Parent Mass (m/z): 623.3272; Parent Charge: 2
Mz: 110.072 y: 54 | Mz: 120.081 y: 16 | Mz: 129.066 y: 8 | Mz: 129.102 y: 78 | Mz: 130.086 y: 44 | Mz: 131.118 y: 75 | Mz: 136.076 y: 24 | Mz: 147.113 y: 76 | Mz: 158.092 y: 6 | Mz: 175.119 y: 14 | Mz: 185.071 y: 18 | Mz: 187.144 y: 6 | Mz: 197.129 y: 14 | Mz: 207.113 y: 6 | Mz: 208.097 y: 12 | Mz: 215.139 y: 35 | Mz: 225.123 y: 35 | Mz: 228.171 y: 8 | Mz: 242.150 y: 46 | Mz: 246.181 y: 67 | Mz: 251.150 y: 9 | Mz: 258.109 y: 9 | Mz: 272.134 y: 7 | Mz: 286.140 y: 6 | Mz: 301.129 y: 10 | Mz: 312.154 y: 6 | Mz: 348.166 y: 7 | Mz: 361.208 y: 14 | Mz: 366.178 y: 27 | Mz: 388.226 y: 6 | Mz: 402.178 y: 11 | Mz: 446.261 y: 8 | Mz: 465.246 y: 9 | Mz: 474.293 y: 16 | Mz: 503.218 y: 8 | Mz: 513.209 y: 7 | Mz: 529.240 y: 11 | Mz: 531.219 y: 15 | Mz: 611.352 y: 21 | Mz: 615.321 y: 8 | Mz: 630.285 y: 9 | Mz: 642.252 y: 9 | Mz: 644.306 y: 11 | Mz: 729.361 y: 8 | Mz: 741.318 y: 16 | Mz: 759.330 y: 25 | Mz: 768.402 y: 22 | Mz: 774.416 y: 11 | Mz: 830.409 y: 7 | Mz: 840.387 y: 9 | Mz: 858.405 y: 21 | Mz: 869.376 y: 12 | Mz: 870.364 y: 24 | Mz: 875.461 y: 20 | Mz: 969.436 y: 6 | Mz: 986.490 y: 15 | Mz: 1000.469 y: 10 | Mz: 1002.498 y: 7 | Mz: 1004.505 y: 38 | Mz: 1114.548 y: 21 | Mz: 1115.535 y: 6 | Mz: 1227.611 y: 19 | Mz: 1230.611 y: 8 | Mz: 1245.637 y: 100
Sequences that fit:
- LQETYHLDVK [99%]
Calculated mass: 1244.6401 Da; Bond coverage: 8 of 9; Protein's organism: Spodoptera frugiperda
Matched peaks: 147.113 = y_1, 246.181 = y_2, 361.208 = y_3, 474.293 = y_4, 611.352 = y_5, 774.416 = y_6, 875.461 = y_7, 1004.505 = y_8, 242.150 = b_2, 1000.469 = b_8, 129.102 = y_1-H2O, 130.086 = y_1-NH3, 228.171 = y_2-H2O, 986.490 = y_8-H2O, 1114.548 = y_9-H2O, 1115.535 = y_9-NH3, 225.123 = b_2-NH3, 251.150 = HL internal, 258.109 = QE internal, 301.129 = YH internal, 366.178 = HLD internal, 402.178 = TYH internal, 465.246 = HLDV internal, 529.240 = YHLD internal, 531.219 = ETYH internal, 110.072 = Imm-H, 136.076 = Imm-Y

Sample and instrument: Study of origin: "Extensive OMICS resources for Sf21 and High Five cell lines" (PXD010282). Species listed for the study: Spodoptera frugiperda and Trichoplusia ni. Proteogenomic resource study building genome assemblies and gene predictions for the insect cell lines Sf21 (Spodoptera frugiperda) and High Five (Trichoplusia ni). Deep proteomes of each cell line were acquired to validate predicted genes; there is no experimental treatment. Experimental condition: strain: Sf21; material: cells; extract: tryptic peptides, high pH reversed-phase prefractionated; method: MaxQuant Andromeda peak list, HCD FTMS. Cleaved with trypsin. The peak lists were processed by MaxQuant, which moves fragments of known charge to their 1+ m/z.